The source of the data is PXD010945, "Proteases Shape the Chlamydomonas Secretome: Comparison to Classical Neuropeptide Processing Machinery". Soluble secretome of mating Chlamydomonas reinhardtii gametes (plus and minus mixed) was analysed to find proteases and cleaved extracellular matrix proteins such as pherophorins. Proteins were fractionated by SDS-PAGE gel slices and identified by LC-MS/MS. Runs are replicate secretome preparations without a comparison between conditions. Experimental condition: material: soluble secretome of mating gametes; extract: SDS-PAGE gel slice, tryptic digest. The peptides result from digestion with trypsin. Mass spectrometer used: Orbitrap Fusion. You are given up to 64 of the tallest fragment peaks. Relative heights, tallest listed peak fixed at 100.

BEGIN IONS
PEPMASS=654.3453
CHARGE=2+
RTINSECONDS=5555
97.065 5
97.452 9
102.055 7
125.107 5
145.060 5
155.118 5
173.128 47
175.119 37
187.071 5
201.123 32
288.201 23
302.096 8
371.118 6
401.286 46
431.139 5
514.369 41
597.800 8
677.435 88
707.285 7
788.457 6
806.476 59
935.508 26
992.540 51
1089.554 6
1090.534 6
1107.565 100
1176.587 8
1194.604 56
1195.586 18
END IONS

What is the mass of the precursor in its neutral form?
1306.676 Da. Working: subtract the proton mass 1.00728 from the m/z, then multiply by 2.

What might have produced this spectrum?
LSDFGC(cam)VQLLR - 0.95

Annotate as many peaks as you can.
1107.57,y9
1194.60,y10
992.54,y8
173.13,a2
401.29,y3
175.12,y1
201.12,b2
288.20,y2
597.80,y10^2
1176.59,y10-H2O
1089.55,y9-H2O
788.46,y6
1090.53,y9-NH3

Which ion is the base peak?
m/z 1107.565 is y9: the last 9 residues (DFGCVQLLR), charge 1+.

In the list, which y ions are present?
y1, y2, y3, y6, y8, y9 and y10.

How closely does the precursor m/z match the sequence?
Against the calculated m/z of 654.3425, the error is +4.3 ppm.